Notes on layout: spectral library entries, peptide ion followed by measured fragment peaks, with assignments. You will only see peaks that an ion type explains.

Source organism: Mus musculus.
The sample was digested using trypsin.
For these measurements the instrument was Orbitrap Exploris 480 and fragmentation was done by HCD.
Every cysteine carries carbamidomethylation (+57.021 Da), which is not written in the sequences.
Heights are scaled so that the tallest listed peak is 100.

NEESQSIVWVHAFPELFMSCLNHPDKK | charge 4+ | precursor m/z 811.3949
<peaks>
{216.0981, 100%} "a2"
{244.0929, 93%} "b2"
{1036.0044, 53%} "y17²⁺"
{1000.8312, 49%} "y25³⁺+i"
{1228.6123, 48%} "y20²⁺+i"
{487.2885, 43%} "y4"
{1178.5809, 42%} "y19²⁺"
{120.0811, 40%} "Imm-F"
{226.0827, 38%} "b2-H2O"
{1229.5853, 38%} "y10"
{373.1359, 37%} "b3"
{885.7831, 36%} "y22³⁺"
{858.4201, 35%} "y14²⁺"
{275.2077, 32%} "y2"
{1098.5343, 31%} "y9"
{967.4731, 31%} "y16²⁺"
{1228.1038, 29%} "y20²⁺"
{1085.5381, 28%} "y18²⁺"
{957.4821, 27%} "y24³⁺"
{932.4540, 26%} "y15²⁺+i"
{691.3403, 24%} "y17³⁺+i"
{243.1342, 24%} "int. EL"
{931.9520, 19%} "y15²⁺"
{1000.4983, 19%} "y25³⁺"
{819.0889, 19%} "y20³⁺"
{159.0919, 18%} "Imm-W"
{147.1127, 18%} "y1"
{110.0715, 18%} "Imm-H"
{1715.8345, 17%} "y14"
{129.1023, 17%} "y1-H2O"
{994.4948, 16%} "y8-NH3"
{201.1243, 15%} "int. SI"
{755.3694, 15%} "b13-H2O²⁺"
{691.0028, 14%} "y17³⁺"
</peaks>
How sure: 0.99

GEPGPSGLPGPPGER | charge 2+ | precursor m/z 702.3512
<peaks>
{609.3178, 100%} "y13²⁺"
{709.3633, 63%} "y7"
{509.2725, 16%} "int. PGPSGL"
{532.2811, 12%} "y11²⁺"
{1063.5526, 7%} "y11"
{1120.5734, 7%} "y12"
{695.3367, 7%} "b8"
{879.4691, 6%} "y9"
{155.0815, 5%} "int. PG"
{1217.6312, 4%} "y13"
{355.1962, 4%} "int. PSGL"
{822.4465, 3%} "y8"
{966.4988, 3%} "y10"
{560.7928, 3%} "y12²⁺"
{612.3062, 3%} "y6"
{339.1660, 3%} "int. PGPS"
{600.3124, 3%} "y13-H2O²⁺"
{175.1191, 3%} "y1"
{396.1889, 3%} "int. PGPSG"
{555.2909, 2%} "y5"
{159.0770, 2%} "a2"
{677.3243, 2%} "b8-H2O"
{187.0715, 2%} "b2"
{242.1140, 2%} "int. GPS"
{667.3405, 1%} "a8"
{341.1472, 1%} "b4"
{1043.5188, 1%} "b12"
</peaks>
How sure: 0.99